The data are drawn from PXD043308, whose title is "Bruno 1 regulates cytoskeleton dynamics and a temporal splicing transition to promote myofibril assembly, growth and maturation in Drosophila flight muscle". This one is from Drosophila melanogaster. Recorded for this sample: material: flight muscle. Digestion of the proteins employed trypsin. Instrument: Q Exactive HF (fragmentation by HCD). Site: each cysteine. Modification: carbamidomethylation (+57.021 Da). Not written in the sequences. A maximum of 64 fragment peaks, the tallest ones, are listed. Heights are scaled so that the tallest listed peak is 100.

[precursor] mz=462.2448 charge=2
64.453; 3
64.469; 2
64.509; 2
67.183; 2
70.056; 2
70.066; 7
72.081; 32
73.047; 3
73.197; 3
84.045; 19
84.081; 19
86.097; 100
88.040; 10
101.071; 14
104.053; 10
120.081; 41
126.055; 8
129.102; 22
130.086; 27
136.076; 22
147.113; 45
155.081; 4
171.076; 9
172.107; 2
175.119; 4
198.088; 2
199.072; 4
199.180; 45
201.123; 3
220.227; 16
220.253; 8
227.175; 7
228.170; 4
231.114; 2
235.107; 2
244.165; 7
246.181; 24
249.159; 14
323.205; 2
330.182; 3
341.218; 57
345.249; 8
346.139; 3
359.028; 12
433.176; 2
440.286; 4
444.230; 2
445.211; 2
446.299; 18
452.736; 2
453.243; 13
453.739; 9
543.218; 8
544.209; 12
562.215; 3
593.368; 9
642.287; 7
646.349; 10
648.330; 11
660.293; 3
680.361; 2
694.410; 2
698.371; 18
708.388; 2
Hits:
1) QSDFTVVK (0.99)
Mods: none | Chemical formula: C41H66N10O14 | Calculated monoisotopic mass: 922.4760 Da | Error: -1.0 ppm | Matched intensity: 42% | From protein: Large ribosomal subunit protein uL30m (mRpL30, Q8SYI9) | Taxon: Drosophila melanogaster | Order not shown by the fragments: Q1-S2
Explained peaks: imm(V) at 72.081, imm(Q-NH3) at 84.045, imm(K-NH3) at 84.081, imm(D) at 88.040, a1+ at 101.071, imm(F) at 120.081, y1-H2O+ at 129.102, y1-NH3+ at 130.086, y1+ at 147.113, b2-H2O+ at 198.088, b2-NH3+ at 199.072, y2-H2O+ at 228.170, y2+ at 246.181, y3+ at 345.249, y4+ at 446.299, precursor-H2O++ at 453.243, precursor-NH3++ at 453.739, b5-NH3+ at 562.215, y5+ at 593.368, b6-H2O+ at 660.293, y6+ at 708.388